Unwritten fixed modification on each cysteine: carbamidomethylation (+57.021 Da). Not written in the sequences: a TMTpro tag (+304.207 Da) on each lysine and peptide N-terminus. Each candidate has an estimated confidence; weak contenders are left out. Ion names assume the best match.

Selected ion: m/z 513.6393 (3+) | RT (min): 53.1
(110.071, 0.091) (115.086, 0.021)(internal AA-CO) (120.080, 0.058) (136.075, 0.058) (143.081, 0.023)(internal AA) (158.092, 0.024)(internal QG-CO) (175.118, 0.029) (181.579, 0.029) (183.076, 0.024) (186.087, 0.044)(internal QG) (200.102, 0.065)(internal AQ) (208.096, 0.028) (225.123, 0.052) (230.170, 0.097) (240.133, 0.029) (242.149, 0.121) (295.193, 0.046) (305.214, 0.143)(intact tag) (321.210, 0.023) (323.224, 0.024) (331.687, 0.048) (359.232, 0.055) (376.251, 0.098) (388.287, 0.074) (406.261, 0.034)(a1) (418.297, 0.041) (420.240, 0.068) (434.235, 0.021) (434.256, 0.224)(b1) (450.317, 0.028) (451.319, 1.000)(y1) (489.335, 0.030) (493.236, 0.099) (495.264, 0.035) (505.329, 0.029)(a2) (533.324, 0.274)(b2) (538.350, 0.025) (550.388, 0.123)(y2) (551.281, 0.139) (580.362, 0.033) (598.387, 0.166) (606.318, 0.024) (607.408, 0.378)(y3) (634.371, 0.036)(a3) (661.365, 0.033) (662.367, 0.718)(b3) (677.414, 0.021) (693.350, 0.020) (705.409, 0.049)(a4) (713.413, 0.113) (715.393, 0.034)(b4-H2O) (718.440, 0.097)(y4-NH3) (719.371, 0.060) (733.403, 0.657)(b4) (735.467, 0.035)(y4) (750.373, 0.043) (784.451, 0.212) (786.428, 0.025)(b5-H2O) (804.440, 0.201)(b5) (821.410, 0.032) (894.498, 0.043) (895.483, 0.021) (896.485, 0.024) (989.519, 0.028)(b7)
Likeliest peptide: EVEAAQGVK
Match confidence: very high
Modified residues: only the fixed ones; Share of listed intensity explained: 65%; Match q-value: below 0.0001; Protein: Eukaryotic translation initiation factor 5B (Eif5b, Q05D44); Protein positions: 920-928; Species: Mus musculus; Observed mass: 1537.896 Da

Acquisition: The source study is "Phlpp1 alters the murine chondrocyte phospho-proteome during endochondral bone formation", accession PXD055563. Species sampled: Mus musculus. Conditions of this sample: material: chondrocytes; extract: total protein (unenriched); fraction: 09. Proteins were digested with trypsin. Instrument = Orbitrap Fusion Lumos.